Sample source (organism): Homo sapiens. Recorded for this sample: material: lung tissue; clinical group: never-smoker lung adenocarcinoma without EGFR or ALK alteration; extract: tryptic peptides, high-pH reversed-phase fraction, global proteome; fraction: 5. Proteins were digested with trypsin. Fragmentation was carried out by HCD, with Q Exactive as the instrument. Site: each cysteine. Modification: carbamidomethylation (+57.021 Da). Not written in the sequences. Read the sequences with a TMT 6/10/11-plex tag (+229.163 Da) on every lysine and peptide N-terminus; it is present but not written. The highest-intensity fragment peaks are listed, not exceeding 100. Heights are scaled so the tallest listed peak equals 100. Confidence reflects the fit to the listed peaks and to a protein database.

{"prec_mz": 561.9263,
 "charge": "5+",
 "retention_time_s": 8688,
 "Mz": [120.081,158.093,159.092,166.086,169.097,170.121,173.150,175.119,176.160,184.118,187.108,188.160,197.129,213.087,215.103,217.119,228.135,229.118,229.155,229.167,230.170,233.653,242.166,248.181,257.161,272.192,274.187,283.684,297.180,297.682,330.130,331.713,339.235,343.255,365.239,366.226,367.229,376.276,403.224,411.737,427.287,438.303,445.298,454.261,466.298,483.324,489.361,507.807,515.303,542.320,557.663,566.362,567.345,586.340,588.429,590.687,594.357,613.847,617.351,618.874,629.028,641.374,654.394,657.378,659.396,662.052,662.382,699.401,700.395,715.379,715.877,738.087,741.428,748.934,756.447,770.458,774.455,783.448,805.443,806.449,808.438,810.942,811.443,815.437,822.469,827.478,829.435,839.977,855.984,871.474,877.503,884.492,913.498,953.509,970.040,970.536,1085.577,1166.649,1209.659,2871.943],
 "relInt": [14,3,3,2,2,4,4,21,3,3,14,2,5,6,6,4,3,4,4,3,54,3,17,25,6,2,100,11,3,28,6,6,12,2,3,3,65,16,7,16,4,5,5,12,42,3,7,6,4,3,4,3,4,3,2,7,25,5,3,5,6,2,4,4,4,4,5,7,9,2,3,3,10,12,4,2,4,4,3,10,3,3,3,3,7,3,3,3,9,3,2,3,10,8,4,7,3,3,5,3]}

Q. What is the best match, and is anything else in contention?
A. HVQIDVDVSKPDLTAALRDVR
ID confidence: 99%

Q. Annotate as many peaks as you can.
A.
  158.093 y1-NH3
  169.097 VS-H2O internal
  175.119 y1
  184.118 b1++
  187.108 VS internal
  213.087 PD internal
  215.103 DV internal
  228.135 VQ internal
  229.118 ID internal
  230.170 tag ion
  233.653 b2++
  257.161 y2-NH3
  274.187 y2
  297.682 b3++
  330.130 DVD internal
  339.235 a1
  367.229 b1
  403.224 b5-NH3++
  411.737 b5++
  427.287 SK-H2O internal
  438.303 a2
  445.298 SK internal
  466.298 b2
  507.807 y9++
  557.663 y13+++
  566.362 a3
  590.687 y14+++
  594.357 b3
  613.847 y11++
  629.028 y15+++
  641.374 y5-NH3
  657.378 SKPD internal
  659.396 DVSK internal
  662.052 y16+++
  662.382 y16+++ iso1
  700.395 y17+++
  738.087 y18+++
  783.448 y7-NH3
  805.443 b5-NH3
  822.469 b5
  827.478 y13-NH3++
  884.492 y8-NH3
  1209.659 y11-NH3

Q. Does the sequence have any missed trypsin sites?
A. Missed cleavage count: 1; located after R18.

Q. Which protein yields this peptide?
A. Vimentin (VIM, P08670), residues 253 to 273.

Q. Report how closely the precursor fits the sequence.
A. Referenced to the computed m/z of 561.9256, the error is +1.3 ppm.

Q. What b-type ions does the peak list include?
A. b1, b2, b3 and b5.